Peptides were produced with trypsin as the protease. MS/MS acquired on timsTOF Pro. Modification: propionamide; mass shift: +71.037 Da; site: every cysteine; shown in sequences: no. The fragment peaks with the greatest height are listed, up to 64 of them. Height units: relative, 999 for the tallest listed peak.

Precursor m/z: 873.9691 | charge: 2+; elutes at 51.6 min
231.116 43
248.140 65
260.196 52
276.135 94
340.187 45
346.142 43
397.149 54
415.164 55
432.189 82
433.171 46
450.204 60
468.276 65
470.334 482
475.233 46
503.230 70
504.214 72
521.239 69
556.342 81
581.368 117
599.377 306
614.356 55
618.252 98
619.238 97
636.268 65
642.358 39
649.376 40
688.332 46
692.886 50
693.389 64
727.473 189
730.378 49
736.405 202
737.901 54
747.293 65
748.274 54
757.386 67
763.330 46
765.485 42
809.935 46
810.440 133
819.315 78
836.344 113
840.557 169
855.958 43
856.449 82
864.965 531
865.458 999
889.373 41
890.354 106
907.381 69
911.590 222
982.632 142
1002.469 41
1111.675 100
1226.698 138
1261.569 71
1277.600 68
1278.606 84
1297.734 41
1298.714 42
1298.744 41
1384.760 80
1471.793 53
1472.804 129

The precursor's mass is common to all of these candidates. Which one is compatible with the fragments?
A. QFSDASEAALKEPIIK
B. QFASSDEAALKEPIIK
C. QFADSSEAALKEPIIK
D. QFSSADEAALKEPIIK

D, namely QFSSADEAALKEPIIK.

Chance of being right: 99%
Peak identities:
ion	m/z
y_2	260.196
y_4	470.334
y_5	599.377
y_6	727.473
y_7	840.557
y_8	911.590
y_9	982.632
y_10	1111.675
y_10^2+	556.342
y_11	1226.698
y_12	1297.734
y_12^2+	649.376
y_13	1384.760
y_13^2+	692.886
y_14	1471.793
y_14^2+	736.405
y_15^2+	809.935
b_2	276.135
b_4	450.204
b_5	521.239
b_6	636.268
b_8	836.344
b_9	907.381
b_12	1277.600
y_5-18	581.368
b_3-17	346.142
b_4-18	432.189
b_4-17	433.171
b_5-18	503.230
b_5-17	504.214
b_6-18	618.252
b_6-17	619.238
b_7-18	747.293
b_7-17	748.274
b_8-17	819.315
b_9-18	889.373
b_9-17	890.354
b_10-18	1002.469
a_2	248.140
parent-18^2+	864.965
parent-17^2+	865.458
EPI internal	340.187
y_13^2+ M+1	693.389
b_12 M+1	1278.606
y_12 M+1	1298.744